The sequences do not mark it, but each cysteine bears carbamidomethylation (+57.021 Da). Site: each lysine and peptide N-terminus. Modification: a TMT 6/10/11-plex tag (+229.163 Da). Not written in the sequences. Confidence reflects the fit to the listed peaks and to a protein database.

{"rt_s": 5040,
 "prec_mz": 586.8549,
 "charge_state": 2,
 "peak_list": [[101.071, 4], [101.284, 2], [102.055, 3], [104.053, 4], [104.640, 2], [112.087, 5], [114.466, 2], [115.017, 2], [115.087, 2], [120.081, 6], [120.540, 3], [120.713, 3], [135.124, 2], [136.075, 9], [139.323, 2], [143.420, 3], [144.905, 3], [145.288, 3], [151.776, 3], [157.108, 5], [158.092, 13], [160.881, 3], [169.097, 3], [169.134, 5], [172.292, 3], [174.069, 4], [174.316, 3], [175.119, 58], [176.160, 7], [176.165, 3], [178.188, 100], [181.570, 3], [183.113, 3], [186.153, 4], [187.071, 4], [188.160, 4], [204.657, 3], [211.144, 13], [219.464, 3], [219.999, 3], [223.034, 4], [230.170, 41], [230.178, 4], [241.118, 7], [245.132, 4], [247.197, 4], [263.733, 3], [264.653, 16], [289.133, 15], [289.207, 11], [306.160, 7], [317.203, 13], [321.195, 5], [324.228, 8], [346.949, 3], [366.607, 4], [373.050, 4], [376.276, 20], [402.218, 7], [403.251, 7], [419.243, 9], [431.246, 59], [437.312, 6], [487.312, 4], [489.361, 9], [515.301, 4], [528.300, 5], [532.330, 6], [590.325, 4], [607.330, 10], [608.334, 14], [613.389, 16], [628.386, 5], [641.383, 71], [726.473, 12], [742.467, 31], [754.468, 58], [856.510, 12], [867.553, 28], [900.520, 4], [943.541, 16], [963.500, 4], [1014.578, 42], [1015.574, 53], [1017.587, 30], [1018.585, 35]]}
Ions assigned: 175.12 y1 +R, 306.16 y2 +M, 419.24 y3 +L, 532.33 y4 +I, 742.47 y6 +PL, 856.51 y7 +N, 317.20 b1 +S, 431.25 b2 +N, 528.30 b3 +P, 641.38 b4 +L, 754.47 b5 +I, 867.55 b6 +L, 157.11 y1-18, 158.09 y1-17, 289.13 y2-17, 402.22 y3-17, 515.30 y4-17, 628.39 y5-17, 289.21 a1, 403.25 a2, 613.39 a4, 726.47 a5, 211.14 int PL, 245.13 int LM, 324.23 int PLI, 437.31 int PLIL, 104.05 Imm-M, 112.09 Imm-R-17, 230.17 whole tag
Top candidate: SNPLILMR
Certainty: high
Modified residues: only the fixed ones
Cleavages seen: 7 of 7
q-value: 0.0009
Protein match: Tyrosine-protein kinase transmembrane receptor ROR2 (ROR2, Q01974)

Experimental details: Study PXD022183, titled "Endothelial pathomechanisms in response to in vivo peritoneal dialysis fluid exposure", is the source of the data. The analysed material came from Homo sapiens. Protease: trypsin. Peptides were fragmented with HCD and the spectra were recorded on Q Exactive.